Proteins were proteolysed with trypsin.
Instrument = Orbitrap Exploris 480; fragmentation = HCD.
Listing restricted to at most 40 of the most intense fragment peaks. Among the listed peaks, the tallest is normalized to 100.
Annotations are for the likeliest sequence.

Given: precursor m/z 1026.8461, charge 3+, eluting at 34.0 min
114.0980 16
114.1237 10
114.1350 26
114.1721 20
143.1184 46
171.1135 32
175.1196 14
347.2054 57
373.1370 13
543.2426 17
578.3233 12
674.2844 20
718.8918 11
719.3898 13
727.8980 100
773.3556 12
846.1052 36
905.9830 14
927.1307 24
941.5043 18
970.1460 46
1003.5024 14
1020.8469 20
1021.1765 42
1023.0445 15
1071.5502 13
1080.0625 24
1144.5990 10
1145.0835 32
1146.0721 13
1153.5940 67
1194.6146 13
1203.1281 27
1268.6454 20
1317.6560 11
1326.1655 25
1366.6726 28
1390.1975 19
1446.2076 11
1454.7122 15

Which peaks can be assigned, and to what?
{"143.1184": "a2", "171.1135": "b2", "175.1196": "y1", "347.2054": "y3", "373.1370": "internal-EGAD", "543.2426": "b6", "578.3233": "y10++", "674.2844": "b7", "718.8918": "y13-H2O++", "719.3898": "y13-NH3++", "727.8980": "y13++", "773.3556": "b8", "905.9830": "y17++", "927.1307": "y26+++", "941.5043": "y18++", "970.1460": "y27+++", "1020.8469": "precursor-H2O+++", "1021.1765": "precursor-NH3+++", "1023.0445": "y19++", "1071.5502": "y20-NH3++", "1080.0625": "y20++", "1144.5990": "y21-H2O++", "1145.0835": "y21-NH3++", "1153.5940": "y21++", "1194.6146": "y22-NH3++", "1203.1281": "y22++", "1268.6454": "y23++", "1317.6560": "y24-NH3++", "1326.1655": "y24++", "1366.6726": "b26++", "1390.1975": "y26++", "1446.2076": "y27-NH3++", "1454.7122": "y27++"}

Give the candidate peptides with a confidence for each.
AVEGADMVFNYAGIADIGEANRRPVDTAR
Chance of being right: 0.99